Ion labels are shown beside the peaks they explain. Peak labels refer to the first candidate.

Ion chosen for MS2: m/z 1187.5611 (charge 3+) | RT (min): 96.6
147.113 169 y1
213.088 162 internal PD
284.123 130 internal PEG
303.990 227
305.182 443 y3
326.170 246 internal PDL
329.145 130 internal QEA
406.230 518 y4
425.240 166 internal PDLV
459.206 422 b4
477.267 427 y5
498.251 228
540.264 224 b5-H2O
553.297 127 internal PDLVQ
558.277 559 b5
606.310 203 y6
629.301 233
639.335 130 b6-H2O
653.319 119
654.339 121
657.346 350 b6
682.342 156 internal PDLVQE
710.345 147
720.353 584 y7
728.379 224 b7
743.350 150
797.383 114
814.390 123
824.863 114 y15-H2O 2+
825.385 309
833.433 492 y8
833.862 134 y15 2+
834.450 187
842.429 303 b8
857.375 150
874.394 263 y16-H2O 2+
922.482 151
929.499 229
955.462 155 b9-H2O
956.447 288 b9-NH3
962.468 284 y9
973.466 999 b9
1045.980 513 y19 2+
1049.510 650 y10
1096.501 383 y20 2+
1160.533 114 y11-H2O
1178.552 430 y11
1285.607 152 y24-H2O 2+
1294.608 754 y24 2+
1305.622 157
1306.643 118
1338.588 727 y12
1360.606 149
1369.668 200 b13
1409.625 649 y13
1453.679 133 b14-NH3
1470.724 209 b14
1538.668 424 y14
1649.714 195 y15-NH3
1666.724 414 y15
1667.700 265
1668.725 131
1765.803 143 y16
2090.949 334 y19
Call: VTEEVVANMPEGLTPDLVQEAC[Carbamidomethyl]ESELNEATGTK
Probability: 99%
Mods: carbamidomethylation on C22
Calculated mass: 3559.6546 Da
Precursor error: +1.9 ppm
Bond coverage: 23 of 32
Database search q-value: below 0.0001
Organism: Bos taurus

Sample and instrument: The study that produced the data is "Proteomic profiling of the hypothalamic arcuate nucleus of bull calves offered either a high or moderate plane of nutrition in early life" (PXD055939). Species: Bos taurus. Enzyme used for proteolysis: trypsin. Fragment spectra were generated by HCD and measured on Q Exactive HF.